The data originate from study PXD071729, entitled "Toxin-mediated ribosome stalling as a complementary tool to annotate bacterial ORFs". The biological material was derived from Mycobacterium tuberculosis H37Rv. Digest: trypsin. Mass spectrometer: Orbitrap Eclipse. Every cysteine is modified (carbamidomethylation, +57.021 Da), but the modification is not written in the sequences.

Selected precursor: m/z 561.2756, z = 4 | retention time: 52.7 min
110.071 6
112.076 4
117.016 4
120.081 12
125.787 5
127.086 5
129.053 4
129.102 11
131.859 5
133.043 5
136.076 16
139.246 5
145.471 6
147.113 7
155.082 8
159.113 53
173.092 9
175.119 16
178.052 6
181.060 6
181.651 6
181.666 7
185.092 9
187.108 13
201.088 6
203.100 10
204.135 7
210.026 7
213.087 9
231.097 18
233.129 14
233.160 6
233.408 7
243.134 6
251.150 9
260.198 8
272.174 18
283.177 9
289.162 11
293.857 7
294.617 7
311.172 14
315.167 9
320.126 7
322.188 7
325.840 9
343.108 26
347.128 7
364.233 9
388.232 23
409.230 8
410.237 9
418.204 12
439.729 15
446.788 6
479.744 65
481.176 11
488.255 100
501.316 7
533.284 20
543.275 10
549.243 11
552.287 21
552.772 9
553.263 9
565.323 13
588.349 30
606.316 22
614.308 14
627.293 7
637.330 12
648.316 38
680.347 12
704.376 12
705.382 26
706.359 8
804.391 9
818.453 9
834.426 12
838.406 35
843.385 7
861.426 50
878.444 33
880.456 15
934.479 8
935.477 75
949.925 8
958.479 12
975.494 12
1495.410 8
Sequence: HLLGTDSNVQSDPPTDGVHPR
Chance of being right: 0.99
Mods: none; Chemical formula: C94H148N30O34; Theoretical neutral mass: 2241.0774 Da; Precursor mass error: -1.8 ppm; Backbone bonds with an ion: 11 of 20; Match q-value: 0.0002; Protein match: Nitrate reductase alpha subunit (narG, P9WJQ3); Location: 729-749; Measured neutral mass: 2241.073 Da
Ion assignments:
H immonium	110.071
y1	175.119
b2	251.150
y2	272.174
int. VQS	315.167
y9+++	325.840
b3	364.233
y3	409.230
y8++	439.729
y9-NH3++	479.744
y9++	488.255
y5	565.323
b6	637.330
y6	680.347
b7-H2O	706.359
b8	838.406
y8-NH3	861.426
y8	878.444
y9-NH3	958.479
y9	975.494